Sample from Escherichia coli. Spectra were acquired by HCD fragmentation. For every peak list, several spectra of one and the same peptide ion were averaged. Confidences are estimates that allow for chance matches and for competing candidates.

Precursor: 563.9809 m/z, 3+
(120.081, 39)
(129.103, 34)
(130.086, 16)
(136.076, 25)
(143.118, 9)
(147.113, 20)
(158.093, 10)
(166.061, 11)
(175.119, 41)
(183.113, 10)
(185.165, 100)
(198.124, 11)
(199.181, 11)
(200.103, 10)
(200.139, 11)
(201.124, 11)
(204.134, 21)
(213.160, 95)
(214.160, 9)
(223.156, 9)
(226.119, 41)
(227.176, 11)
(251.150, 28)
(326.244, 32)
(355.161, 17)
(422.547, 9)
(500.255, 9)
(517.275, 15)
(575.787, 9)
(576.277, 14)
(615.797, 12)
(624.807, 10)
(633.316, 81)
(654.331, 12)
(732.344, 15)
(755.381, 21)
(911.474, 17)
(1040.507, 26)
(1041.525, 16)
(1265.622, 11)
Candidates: {"VLLVPQEGVTHNAQGK": "99%"}
Protein's organism: Escherichia coli
Annotated peaks:
(120.081, 39) [?]
(129.103, 34) [y1-H2O]
(130.086, 16) [y1-NH3]
(136.076, 25) [?]
(143.118, 9) [?]
(147.113, 20) [y1]
(158.093, 10) [?]
(166.061, 11) [?]
(175.119, 41) [?]
(183.113, 10) [internal-VT-H2O]
(185.165, 100) [a2]
(198.124, 11) [internal-PQ-CO]
(199.181, 11) [internal-LL-CO]
(200.103, 10) [internal-AQ]
(200.139, 11) [?]
(201.124, 11) [internal-VT]
(204.134, 21) [y2]
(213.160, 95) [b2]
(214.160, 9) [b2 isotope]
(223.156, 9) [?]
(226.119, 41) [internal-PQ]
(227.176, 11) [internal-LL]
(251.150, 28) [?]
(326.244, 32) [b3]
(355.161, 17) [internal-PQE]
(422.547, 9) [?]
(500.255, 9) [?]
(517.275, 15) [y5]
(575.787, 9) [y11-H2O++]
(576.277, 14) [y11-NH3++]
(615.797, 12) [?]
(624.807, 10) [y12-NH3++]
(633.316, 81) [y12++]
(654.331, 12) [y6]
(732.344, 15) [?]
(755.381, 21) [y7]
(911.474, 17) [y9]
(1040.507, 26) [y10]
(1041.525, 16) [y10 isotope]
(1265.622, 11) [y12]